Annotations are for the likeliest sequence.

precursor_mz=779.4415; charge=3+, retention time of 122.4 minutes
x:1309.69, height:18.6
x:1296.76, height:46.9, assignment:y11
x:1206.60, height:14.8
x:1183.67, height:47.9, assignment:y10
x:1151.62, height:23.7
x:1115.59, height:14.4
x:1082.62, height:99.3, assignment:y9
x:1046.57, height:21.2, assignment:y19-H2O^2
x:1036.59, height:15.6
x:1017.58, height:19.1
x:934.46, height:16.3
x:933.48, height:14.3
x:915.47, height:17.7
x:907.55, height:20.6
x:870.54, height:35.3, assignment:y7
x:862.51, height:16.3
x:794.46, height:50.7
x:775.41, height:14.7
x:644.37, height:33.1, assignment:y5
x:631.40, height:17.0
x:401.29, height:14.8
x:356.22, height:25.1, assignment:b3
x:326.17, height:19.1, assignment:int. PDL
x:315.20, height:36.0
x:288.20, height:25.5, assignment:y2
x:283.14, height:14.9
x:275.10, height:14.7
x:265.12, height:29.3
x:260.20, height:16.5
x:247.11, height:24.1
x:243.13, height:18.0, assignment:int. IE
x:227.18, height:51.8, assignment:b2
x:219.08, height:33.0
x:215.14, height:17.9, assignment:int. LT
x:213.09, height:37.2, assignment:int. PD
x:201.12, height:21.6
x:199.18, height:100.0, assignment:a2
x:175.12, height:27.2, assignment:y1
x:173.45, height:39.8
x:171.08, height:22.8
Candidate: IIEVDGIDGKLTPDLILNELR
Estimated confidence: high, 90%
Could also be: none
PTMs: none
Elemental formula: C104H178N26O34
Error: +1.2 ppm
Backbone bonds with an ion: 9 of 20
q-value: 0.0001
Protein: Beta-eliminating lyase (ltaE, D5RDS2)
Protein's organism: Fusobacterium nucleatum
Probably mixed in: RGVEYGLASLC(+57.02)IGGGMGTALILK/3 at m/z 779.42, with y2 (260.20) | b7 (775.41) | b9 (933.48) | y11 (1017.58) | b11 (1206.60)

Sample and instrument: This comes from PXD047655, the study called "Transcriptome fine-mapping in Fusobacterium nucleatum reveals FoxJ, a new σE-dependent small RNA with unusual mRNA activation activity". Material from Fusobacterium nucleatum subsp. nucleatum ATCC 23726 was analysed. Experimental condition: strain: ATCC 23726; material: cells; genome: NZ_CP028109.1. Digested with trypsin. Instrument: Orbitrap Fusion; fragmentation: HCD.